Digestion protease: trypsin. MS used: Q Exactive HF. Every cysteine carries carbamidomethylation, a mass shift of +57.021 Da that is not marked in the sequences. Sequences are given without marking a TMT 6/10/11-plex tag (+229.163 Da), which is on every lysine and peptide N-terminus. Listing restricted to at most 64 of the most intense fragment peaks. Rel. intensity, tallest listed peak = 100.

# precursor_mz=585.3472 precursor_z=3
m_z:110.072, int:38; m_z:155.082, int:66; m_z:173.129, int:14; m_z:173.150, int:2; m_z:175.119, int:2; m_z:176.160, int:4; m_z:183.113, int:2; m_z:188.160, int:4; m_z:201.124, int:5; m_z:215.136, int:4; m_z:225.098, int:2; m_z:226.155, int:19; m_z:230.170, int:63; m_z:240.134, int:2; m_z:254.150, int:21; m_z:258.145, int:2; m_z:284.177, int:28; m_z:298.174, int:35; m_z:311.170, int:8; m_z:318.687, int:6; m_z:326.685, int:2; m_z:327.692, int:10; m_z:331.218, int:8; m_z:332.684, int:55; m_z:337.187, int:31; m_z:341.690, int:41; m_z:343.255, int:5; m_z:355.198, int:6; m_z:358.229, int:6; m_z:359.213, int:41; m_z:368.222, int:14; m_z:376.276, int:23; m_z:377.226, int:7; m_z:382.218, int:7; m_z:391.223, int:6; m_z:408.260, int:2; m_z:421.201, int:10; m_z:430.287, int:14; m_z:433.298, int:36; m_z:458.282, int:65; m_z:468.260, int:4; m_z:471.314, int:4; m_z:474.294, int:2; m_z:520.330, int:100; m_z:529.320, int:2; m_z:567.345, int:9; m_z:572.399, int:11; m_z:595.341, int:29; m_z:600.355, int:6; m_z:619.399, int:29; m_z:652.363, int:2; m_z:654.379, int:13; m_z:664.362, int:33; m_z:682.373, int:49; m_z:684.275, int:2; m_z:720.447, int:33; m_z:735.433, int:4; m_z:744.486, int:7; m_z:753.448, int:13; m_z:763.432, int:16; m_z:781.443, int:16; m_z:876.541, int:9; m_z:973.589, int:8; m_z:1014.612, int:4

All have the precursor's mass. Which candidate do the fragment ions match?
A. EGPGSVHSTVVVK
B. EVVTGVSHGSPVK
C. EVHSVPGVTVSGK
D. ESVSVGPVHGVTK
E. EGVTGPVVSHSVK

C, that is, EVHSVPGVTVSGK. b and y ions with a match: 2 for A, 4 for B, 16 for C, 2 for D and 2 for E.

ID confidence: very strong, 99%
Peak identities: 376.276 y1, 433.298 y2, 520.330 y3, 619.399 y4, 720.447 y5, 876.541 y7, 973.589 y8, 359.213 b1, 458.282 b2, 595.341 b3, 298.174 b3²⁺, 682.373 b4, 341.690 b4²⁺, 781.443 b5, 391.223 b5²⁺, 468.260 b7²⁺, 664.362 b4-H2O, 332.684 b4-H2O²⁺, 763.432 b5-H2O, 382.218 b5-H2O²⁺, 652.363 b11-H2O²⁺, 331.218 a1, 430.287 a2, 567.345 a3, 654.379 a4, 753.448 a5, 155.082 internal PG, 173.129 internal VT-CO, 183.113 internal VT-H2O, 201.124 internal VT, 225.098 internal HS, 240.134 internal GVT-H2O, 254.150 internal VPG, 258.145 internal GVT, 355.198 internal PGVT, 110.072 imm(H), 230.170 whole tag